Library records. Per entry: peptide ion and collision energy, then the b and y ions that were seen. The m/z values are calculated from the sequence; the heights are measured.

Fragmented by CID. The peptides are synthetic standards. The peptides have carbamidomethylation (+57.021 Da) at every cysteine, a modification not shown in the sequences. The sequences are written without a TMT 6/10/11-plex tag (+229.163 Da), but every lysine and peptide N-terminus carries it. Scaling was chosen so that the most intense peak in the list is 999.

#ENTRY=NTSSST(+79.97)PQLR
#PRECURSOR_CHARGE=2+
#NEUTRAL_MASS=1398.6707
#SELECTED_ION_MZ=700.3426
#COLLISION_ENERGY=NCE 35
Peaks
288.203 | 20 y2
344.213 | 20 b1
445.261 | 20 b2
513.314 | 999 y4
532.293 | 30 b3
619.325 | 60 b4
706.357 | 10 b5
868.392 | 20 y7
887.371 | 30 b6
955.424 | 20 y8
1056.472 | 10 y9
1112.482 | 20 b8
1225.566 | 30 b9

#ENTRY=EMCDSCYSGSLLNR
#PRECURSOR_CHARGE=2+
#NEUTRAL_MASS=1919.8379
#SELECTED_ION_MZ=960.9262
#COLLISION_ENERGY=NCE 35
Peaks
359.213 | 120 b1
402.246 | 20 y3
490.253 | 120 b2
515.330 | 30 y4
602.362 | 40 y5
650.284 | 80 b3
659.383 | 60 y6
746.416 | 100 y7
765.311 | 999 b4
852.343 | 70 b5
909.479 | 80 y8
1012.374 | 150 b6
1069.510 | 100 y9
1156.542 | 979 y10
1175.437 | 130 b7
1262.469 | 70 b8
1271.568 | 90 y11
1319.490 | 50 b9
1406.522 | 40 b10
1431.599 | 140 y12
1519.606 | 60 b11
1562.640 | 140 y13
1632.691 | 70 b12
1746.734 | 70 b13

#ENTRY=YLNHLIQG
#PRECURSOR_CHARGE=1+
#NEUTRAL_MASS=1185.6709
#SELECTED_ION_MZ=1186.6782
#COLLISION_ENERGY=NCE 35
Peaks
393.234 | 30 b1
506.318 | 50 b2
567.325 | 20 y5
620.361 | 160 b3
681.368 | 30 y6
757.419 | 480 b4
794.452 | 40 y7
870.503 | 839 b5
983.588 | 999 b6
1111.646 | 609 b7

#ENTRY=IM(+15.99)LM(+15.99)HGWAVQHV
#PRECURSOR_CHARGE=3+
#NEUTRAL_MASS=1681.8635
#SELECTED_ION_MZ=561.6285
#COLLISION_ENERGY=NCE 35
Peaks
255.145 | 50 y2
383.204 | 10 y3
398.709 | 30 y7^2
444.238 | 50 b5^2
467.238 | 40 y8^2
472.748 | 70 b6^2
482.272 | 20 y4
490.290 | 20 b2
540.756 | 999 y9^2
553.309 | 20 y5
565.788 | 20 b7^2
601.307 | 90 b8^2
603.374 | 210 b3
650.841 | 70 b9^2
714.870 | 430 b10^2
739.389 | 30 y6
750.409 | 30 b4
783.400 | 30 b11^2
796.410 | 50 y7
933.469 | 20 y8

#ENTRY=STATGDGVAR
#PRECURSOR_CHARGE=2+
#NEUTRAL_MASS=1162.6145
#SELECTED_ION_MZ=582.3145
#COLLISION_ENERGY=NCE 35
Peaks
175.119 | 60 y1
246.156 | 10 y2
317.202 | 50 b1
338.175 | 40 y7^2
345.224 | 20 y3
402.246 | 959 y4
418.250 | 50 b2
489.287 | 80 b3
517.273 | 50 y5
590.335 | 40 b4
647.356 | 40 b5
675.342 | 50 y7
746.379 | 60 y8
762.383 | 999 b6
819.405 | 130 b7
847.427 | 80 y9
918.473 | 140 b8
989.510 | 140 b9

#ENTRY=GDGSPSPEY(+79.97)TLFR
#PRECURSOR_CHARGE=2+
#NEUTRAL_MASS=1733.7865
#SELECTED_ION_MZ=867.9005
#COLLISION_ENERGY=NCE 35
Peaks
287.192 | 20 b1
322.187 | 20 y2
402.219 | 370 b2
435.271 | 20 y3
459.240 | 50 b3
536.319 | 30 y4
546.272 | 180 b4
595.268 | 10 y9^2
643.325 | 90 b5
730.357 | 110 b6
779.349 | 70 y5
827.410 | 999 b7
956.452 | 100 b8
1005.444 | 140 y7
1092.476 | 120 y8
1189.529 | 270 y9
1199.482 | 20 b9
1276.561 | 30 y10
1300.530 | 20 b10
1333.582 | 350 y11
1413.614 | 40 b11
1448.609 | 20 y12
1560.682 | 70 b12